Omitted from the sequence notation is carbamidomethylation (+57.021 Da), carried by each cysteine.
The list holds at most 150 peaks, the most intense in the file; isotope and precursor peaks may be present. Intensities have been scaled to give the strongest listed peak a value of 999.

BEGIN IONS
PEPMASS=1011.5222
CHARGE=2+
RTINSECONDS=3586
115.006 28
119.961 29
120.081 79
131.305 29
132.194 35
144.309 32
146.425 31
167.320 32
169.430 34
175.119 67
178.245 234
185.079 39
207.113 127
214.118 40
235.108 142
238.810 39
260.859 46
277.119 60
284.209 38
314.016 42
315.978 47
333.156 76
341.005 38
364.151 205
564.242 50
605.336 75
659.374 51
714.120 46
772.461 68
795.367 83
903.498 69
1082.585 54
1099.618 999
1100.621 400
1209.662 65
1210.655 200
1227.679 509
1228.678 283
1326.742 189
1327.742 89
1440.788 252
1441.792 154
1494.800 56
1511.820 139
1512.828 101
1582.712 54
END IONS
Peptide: SFEFANVQPVMIEELLR, firm
PTMs: none
Precursor error: +0.3 ppm
Share of listed intensity explained: 84%
Cleavages seen: 11 of 16
Precursor neutral mass: 2021.030 Da
Order not fixed by the main ion series: S1-F2, P9-V10, E13-L16
What each peak is: 175.119 [y1 +R], 659.374 [y5], 772.461 [y6 +I], 903.498 [y7 +M], 1099.618 [y9 +PV], 1227.679 [y10 +Q], 1326.742 [y11 +V], 1440.788 [y12 +N], 1511.820 [y13 +A], 235.108 [b2 +SF], 364.151 [b3 +E], 795.367 [b7], 1082.585 [y9-NH3], 1209.662 [y10-H2O], 1210.655 [y10-NH3], 605.336 [y10-H2O 2+], 1494.800 [y13-NH3], 564.242 [b5-H2O], 207.113 [a2], 214.118 [internal NV], 277.119 [internal FE], 333.156 [internal FAN], 120.081 [imm. F], 1100.621 [y9 M+1], 1228.678 [y10 M+1], 1327.742 [y11 M+1], 1441.792 [y12 M+1], 1512.828 [y13 M+1]

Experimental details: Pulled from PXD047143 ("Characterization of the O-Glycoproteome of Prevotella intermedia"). Source organism: Prevotella intermedia ATCC 25611 = DSM 20706. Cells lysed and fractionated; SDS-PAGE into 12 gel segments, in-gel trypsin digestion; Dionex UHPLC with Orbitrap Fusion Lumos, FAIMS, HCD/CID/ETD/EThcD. Sample conditions: strain: ATCC 25611. Digest: trypsin. The mass spectrometer used for acquisition was Orbitrap Fusion Lumos.